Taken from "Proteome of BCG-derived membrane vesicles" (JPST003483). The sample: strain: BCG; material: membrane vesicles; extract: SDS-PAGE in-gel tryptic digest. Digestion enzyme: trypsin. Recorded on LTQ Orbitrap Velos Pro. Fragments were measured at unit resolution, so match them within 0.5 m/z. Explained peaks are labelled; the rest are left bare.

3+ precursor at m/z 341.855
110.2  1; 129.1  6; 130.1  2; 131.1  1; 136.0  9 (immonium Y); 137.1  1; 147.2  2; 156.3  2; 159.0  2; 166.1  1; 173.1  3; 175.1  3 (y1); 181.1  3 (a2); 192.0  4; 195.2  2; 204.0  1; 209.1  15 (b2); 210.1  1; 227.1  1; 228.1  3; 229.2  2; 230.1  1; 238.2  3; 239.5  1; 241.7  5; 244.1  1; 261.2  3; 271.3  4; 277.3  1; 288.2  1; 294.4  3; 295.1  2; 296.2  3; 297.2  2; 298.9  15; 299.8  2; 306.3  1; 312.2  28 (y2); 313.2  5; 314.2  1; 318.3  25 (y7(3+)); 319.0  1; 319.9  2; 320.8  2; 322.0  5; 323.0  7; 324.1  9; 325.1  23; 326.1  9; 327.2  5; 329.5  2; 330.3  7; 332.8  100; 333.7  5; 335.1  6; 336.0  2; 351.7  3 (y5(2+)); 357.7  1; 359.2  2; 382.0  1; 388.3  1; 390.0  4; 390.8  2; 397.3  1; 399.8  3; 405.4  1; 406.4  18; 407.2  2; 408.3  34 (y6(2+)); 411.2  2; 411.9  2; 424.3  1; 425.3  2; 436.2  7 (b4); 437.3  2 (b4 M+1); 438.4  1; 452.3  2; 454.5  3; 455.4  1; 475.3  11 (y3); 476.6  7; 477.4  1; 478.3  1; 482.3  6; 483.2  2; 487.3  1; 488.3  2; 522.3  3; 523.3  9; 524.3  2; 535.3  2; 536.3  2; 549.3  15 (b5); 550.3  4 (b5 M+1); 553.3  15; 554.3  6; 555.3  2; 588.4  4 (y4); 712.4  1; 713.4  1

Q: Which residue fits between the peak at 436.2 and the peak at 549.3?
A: Delta = 113.1; match: leucine or isoleucine (L/I) (residue mass 113.1).

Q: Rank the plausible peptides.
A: AHINLYHR
ID confidence: near certain

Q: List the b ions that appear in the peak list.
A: b2, b4 and b5.

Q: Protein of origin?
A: Phthiotriol/phenolphthiotriol dimycocerosates methyltransferase (Rv2952, P9WIN3), residues 65 to 72.